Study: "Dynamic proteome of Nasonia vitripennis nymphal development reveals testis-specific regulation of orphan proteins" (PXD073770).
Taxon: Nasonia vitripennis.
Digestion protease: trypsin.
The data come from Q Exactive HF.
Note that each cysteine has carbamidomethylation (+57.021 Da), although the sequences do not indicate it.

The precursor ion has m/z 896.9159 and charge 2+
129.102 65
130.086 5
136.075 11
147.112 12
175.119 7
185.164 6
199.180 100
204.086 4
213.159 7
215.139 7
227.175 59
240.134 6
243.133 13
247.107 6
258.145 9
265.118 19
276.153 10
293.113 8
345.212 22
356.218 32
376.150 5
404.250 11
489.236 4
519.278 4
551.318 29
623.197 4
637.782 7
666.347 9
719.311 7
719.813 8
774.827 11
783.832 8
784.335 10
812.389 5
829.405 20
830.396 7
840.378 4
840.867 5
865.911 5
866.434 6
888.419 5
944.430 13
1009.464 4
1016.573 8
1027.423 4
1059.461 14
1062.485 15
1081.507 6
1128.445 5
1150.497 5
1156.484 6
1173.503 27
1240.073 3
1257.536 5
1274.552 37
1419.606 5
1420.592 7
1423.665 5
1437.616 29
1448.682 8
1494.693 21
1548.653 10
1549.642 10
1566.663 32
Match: IIEYTNDDYDFKEK
Est. probability: 99%
Alternatives: none
PTMs: none | Chemical formula: C81H117N17O29 | Calculated mass: 1791.8203 Da | Bond coverage: 13 of 13 | Measured neutral mass: 1791.817 Da | Order taken from the database: none
Assignments: 129.102 is y1-H2O | 130.086 is y1-NH3 | 136.075 is Y immonium | 147.112 is y1 | 199.180 is a2 | 215.139 is int(IE-CO) | 227.175 is b2 | 243.133 is int(IE) | 247.107 is int(YT-H2O) | 258.145 is y2-H2O | 265.118 is int(YT) | 276.153 is y2 | 293.113 is int(EY) | 356.218 is b3 | 404.250 is y3 | 519.278 is b4 | 551.318 is y4 | 637.782 is y10^2 | 666.347 is y5 | 719.311 is y11^2 | 719.813 is y11^2+i | 774.827 is y12-H2O^2 | 783.832 is y12^2 | 784.335 is y12^2+i | 812.389 is y6-NH3 | 829.405 is y6 | 840.378 is y13^2 | 944.430 is y7 | 1059.461 is y8 | 1156.484 is y9-NH3 | 1173.503 is y9 | 1257.536 is y10-NH3 | 1274.552 is y10 | 1419.606 is y11-H2O | 1420.592 is y11-NH3 | 1437.616 is y11 | 1548.653 is y12-H2O | 1549.642 is y12-NH3 | 1566.663 is y12